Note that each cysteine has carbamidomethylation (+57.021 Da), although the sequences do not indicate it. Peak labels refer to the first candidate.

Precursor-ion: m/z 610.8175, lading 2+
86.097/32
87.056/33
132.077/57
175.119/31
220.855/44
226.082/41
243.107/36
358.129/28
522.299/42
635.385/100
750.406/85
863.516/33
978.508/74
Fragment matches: 175.119 (y1 +R); 522.299 (y4 +AYL); 635.385 (y5 +L); 750.406 (y6 +D); 978.508 (y8 +DL); 243.107 (b2 +NQ); 358.129 (b3 +D); 226.082 (b2-NH3); 87.056 (a1); 86.097 (immonium L/I)
Matches:
1. NQDLDLAYLR: 80%
2. NQDIDLAYLR: 15%
Leucine and isoleucine cannot be told apart here.
Measured neutral mass: 1219.620 Da

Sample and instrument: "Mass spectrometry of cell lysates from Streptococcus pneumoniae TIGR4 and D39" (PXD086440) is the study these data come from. Organisms in this study: Streptococcus pneumoniae TIGR4 and Streptococcus pneumoniae D39. The sample: strain: D39; genotype: wild type; material: cell lysate; extract: size-exclusion fractions 4-5, >10 kDa, SDS-PAGE band. Digested with trypsin. Instrument used: Q Exactive HF.